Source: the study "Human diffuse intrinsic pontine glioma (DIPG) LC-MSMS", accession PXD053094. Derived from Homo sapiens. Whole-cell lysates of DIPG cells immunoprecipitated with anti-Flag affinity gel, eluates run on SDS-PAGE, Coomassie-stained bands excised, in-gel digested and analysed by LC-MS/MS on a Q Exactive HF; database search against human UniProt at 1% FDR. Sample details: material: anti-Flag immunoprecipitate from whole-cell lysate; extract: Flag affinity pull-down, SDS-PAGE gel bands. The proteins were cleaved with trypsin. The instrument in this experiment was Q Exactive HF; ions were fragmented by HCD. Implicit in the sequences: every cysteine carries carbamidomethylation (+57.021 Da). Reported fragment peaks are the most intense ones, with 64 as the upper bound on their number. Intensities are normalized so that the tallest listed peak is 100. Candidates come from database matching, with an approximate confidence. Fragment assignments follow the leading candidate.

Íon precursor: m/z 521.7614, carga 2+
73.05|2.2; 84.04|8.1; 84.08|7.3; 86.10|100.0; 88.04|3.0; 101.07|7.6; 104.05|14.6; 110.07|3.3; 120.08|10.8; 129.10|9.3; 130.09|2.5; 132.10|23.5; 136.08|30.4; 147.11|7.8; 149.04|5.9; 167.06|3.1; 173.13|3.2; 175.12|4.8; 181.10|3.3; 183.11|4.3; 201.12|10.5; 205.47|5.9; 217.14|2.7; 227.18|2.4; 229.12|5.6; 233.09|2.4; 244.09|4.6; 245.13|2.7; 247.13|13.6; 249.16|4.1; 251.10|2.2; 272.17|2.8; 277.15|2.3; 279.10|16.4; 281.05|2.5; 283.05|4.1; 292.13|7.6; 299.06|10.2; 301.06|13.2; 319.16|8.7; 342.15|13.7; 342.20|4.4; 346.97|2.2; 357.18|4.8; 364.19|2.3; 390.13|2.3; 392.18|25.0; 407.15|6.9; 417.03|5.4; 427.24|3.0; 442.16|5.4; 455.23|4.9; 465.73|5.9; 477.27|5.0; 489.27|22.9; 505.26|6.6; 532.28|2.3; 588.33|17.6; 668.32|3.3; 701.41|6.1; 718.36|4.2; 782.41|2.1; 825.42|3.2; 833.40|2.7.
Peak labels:
132.10 → y1+
247.13 → y2+
279.10 → b2+
392.18 → b3+
505.26 → b4+
668.32 → b5+
229.12 → y2-H2O+
357.18 → y3-H2O+
251.10 → a2+
364.19 → a3+
477.27 → a4+
227.18 → internal LL
244.09 → internal QD
249.16 → internal LY-CO
277.15 → internal LY
292.13 → internal YQ
407.15 → internal YQD
84.04 → imm(Q-NH3)
86.10 → imm(L/I)
88.04 → imm(D)
101.07 → imm(Q)
136.08 → imm(Y)
Plausible peptides:
  YDLLYQDI [0.99]
Elemental formula: C49H71N9O16 | Precursor error: +6.1 ppm | Intensity explained: 53% | Species: Homo sapiens | Precursor neutral mass: 1041.508 Da | Residues whose order the peaks leave open: Y1-D2